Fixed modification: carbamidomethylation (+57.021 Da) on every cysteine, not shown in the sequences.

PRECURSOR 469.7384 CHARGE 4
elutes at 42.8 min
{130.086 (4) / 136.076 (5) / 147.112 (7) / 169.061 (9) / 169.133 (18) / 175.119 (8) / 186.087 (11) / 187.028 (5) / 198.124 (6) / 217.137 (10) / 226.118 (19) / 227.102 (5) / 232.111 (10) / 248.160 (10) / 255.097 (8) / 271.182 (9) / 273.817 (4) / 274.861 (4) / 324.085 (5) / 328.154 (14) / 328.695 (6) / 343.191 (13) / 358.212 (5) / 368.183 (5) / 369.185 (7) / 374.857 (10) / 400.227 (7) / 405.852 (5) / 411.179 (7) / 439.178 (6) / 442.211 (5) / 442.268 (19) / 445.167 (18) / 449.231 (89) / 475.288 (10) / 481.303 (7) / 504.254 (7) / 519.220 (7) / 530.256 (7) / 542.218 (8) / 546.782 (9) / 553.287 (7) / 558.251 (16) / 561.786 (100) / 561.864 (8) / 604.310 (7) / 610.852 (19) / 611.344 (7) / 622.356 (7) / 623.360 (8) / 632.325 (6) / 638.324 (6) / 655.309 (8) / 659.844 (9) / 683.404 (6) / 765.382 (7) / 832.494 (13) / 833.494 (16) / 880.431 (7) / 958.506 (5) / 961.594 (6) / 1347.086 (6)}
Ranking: {"FCHLPVPQPDREPAGR": 0.99}
Backbone bonds with an ion: 8 of 15
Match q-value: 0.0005
From protein: Latent-transforming growth factor beta-binding protein 2 (Ltbp2, O08999)
Residues: 411-426
Order not fixed by the main ion series: F1-H3, P7-Q8, P9-D10, R11-E12, P13-G15
Peaks accounted for: y1 (175.119), y4 (400.227), y6(2+) (343.191), y8(2+) (449.231), y10(2+) (561.786), y10(3+) (374.857), y12(2+) (659.844), b3 (445.167), b4 (558.251), b5 (655.309), b5(2+) (328.154), y8-NH3 (880.431), y9-H2O(2+) (504.254), b9-NH3(2+) (530.256), PQ-CO internal (198.124), PQ internal (226.118), EP internal (227.102), PDR internal (369.185), CHL internal (411.179)

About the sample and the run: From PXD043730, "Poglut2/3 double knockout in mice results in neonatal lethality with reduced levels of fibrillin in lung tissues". Species sampled: Mus musculus. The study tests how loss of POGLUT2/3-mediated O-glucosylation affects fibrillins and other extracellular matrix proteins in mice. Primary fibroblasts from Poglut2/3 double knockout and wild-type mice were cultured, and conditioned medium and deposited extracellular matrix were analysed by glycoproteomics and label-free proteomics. The digest was prepared with trypsin. Fragmentation by HCD; spectra measured on Q Exactive.